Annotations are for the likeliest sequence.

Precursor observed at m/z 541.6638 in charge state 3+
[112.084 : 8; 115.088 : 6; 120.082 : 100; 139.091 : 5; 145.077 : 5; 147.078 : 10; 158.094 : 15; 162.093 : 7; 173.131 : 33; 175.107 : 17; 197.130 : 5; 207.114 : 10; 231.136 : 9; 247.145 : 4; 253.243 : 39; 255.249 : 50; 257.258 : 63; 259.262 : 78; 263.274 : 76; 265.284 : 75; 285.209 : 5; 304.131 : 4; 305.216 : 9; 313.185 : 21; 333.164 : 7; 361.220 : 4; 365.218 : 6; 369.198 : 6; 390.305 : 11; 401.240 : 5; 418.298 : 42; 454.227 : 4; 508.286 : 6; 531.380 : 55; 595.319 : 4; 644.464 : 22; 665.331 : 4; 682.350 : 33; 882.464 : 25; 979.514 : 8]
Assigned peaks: 361.220 (y3) | 508.286 (y4) | 595.319 (y5) | 682.350 (y6) | 882.464 (y8) | 979.514 (y9) | 418.298 (b1) | 531.380 (b2) | 644.464 (b3) | 158.094 (y1-NH3) | 333.164 (y6-NH3++) | 390.305 (a1) | 120.082 (Imm-F) | 305.216 (cleaved tag)
Possible identities:
* [+304.2071]-ILLPSLSSFVSR (very strong, 99%)
Modified residues: a TMTpro tag on the N-terminus; Formula: C69[13C]7H128N16[15N]2O20; Theoretical neutral mass: 1621.9728 Da; Share of listed intensity explained: 38%; From protein: Guided entry of tail-anchored proteins factor 1 (Get1, A0A8C2M447); Position in protein: 26-37; Protein's organism: Cricetulus griseus; Measured neutral mass: 1621.970 Da; Order taken from the database: S5-L6, V10-R12

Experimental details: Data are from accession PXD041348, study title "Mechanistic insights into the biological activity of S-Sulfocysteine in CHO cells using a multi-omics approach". Taxonomy: Cricetulus griseus. Experimental condition: run type: fraction series; strain: CHO-K1 GS; material: cells; extract: tryptic peptides, high pH reversed-phase fraction; fraction: fraction 4. Enzyme: trypsin. Acquired on timsTOF Pro.